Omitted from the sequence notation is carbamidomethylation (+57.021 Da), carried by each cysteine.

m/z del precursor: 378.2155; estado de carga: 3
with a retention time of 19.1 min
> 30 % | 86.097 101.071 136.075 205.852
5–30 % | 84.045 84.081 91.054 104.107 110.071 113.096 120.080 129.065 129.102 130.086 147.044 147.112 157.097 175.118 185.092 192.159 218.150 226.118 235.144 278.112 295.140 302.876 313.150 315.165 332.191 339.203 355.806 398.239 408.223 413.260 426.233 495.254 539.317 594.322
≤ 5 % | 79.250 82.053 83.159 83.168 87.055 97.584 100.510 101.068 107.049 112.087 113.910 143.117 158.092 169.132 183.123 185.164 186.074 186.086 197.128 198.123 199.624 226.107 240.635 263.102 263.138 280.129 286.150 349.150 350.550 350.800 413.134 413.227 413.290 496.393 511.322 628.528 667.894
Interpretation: SPQLLVYNAK
Estimated confidence: near certain, 99%
Modified residues: none | Elemental formula: C52H85N13O15 | Precursor mass error: -3.6 ppm | Explained intensity: 67% | Cleavages seen: 8 of 9
Peak assignments: immonium Q-NH3 (84.045), immonium K-NH3 (84.081), immonium L/I (86.097), immonium N (87.055), immonium Q (101.071), y1-H2O (129.102), y1-NH3 (130.086), immonium Y (136.075), y1 (147.112), a2 (157.097), NA-CO internal (158.092), b2 (185.092), NA internal (186.086), PQ-CO internal (198.123), y2 (218.150), PQ internal (226.118), VY-CO internal (235.144), VY internal (263.138), YN internal (278.112), b3-H2O (295.140), b3 (313.150), y3-NH3 (315.165), y3 (332.191), PQL internal (339.203), YNA internal (349.150), a4 (398.239), b4-H2O (408.223), b4 (426.233), y4 (495.254), a5 (511.322), b5 (539.317), y5 (594.322)

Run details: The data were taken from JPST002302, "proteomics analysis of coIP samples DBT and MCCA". Origin (species): Mus musculus. Sample conditions: genotype: wild type; treatment: IgG control pull-down. Digest: trypsin. Note that the data were acquired on Q Exactive with HCD fragmentation.